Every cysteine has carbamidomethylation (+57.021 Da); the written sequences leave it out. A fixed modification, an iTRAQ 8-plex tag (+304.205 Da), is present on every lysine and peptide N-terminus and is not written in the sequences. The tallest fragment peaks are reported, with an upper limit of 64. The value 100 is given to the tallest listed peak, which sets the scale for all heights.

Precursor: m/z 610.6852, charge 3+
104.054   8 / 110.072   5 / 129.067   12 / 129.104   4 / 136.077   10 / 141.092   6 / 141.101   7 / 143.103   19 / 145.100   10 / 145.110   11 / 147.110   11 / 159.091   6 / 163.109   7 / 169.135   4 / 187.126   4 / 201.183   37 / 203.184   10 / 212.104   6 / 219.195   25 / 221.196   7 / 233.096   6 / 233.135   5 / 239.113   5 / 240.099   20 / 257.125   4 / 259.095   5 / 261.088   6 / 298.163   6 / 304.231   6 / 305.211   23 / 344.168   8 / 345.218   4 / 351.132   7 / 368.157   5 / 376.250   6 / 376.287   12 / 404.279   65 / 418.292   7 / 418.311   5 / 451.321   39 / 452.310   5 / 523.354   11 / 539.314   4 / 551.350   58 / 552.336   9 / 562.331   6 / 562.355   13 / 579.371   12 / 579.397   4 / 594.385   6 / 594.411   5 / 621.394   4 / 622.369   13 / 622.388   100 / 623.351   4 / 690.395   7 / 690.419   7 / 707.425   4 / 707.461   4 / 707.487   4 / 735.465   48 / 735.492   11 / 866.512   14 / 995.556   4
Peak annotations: 104.054 is imm. M, 233.096 is internal-ME-CO, 257.125 is internal-QQ, 261.088 is internal-ME, 305.211 is whole tag, 376.287 is a1, 404.279 is b1, 451.321 is y1, 523.354 is a2, 551.350 is b2, 562.355 is y2-NH3, 579.371 is y2, 594.385 is a3, 622.388 is b3, 690.419 is y3-NH3, 707.425 is y3, 735.465 is b4, 866.512 is b5, 995.556 is b6
Best candidate: VFAIMEQQQK (very strong, 99%)
Formula: C68[13C]14H136N20[15N]2O22S
Theoretical neutral mass: 1829.0331 Da
Intensity explained: 55%
Backbone bonds with an ion: 9 of 9

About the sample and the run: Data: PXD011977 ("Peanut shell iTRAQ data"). Taxon: Arachis hypogaea. Sample details: run type: fraction series; material: shell; extract: high-pH reversed-phase peptide fraction; itraq channels: mixed treatment conditions. Digest: trypsin. Instrument used: TripleTOF 5600.